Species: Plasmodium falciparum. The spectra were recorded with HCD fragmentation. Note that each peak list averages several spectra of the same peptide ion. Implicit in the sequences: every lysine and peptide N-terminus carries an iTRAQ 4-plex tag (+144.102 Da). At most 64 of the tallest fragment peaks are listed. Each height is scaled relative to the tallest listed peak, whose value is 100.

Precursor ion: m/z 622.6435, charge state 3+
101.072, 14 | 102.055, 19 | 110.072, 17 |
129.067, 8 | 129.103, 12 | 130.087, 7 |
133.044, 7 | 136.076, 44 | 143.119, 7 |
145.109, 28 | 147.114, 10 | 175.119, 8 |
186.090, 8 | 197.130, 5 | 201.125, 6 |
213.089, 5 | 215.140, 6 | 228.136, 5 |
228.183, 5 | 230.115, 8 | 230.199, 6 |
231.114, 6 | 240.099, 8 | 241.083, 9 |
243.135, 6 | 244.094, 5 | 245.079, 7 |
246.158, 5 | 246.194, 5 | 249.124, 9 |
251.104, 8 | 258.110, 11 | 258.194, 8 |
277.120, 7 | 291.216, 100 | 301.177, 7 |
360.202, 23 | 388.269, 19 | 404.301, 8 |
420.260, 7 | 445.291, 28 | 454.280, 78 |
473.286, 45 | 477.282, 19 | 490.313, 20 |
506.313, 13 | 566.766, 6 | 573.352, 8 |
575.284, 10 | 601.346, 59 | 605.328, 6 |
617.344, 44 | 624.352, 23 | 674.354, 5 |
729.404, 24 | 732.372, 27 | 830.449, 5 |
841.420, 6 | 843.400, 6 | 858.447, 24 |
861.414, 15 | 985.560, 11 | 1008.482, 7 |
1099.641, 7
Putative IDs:
- TNLQQEFEDYYK | 0.99
PTMs: only the fixed ones
Molecular formula: C79[13C]6H124N18[15N]2O27
Explained intensity: 67%
Backbone bonds with an ion: 11 of 11
Stretches of unproven order: none
Fragment matches: imm. Q = 101.072; imm. E = 102.055; imm. Y = 136.076; whole tag = 145.109; int NL = 228.136; int QE-CO = 230.115; int QE-H2O = 240.099; int ED = 245.079; b1 = 246.158; int EF-CO = 249.124; int QE = 258.110; int EF = 277.120; y1 = 291.216; b2 = 360.202; a3 = 445.291; y2 = 454.280; b3 = 473.286; a4 = 573.352; b4 = 601.346; y3 = 617.344; b5 = 729.404; y4 = 732.372; a6 = 830.449; b6-NH3 = 841.420; y5-H2O = 843.400; b6 = 858.447; y5 = 861.414; y6 = 1008.482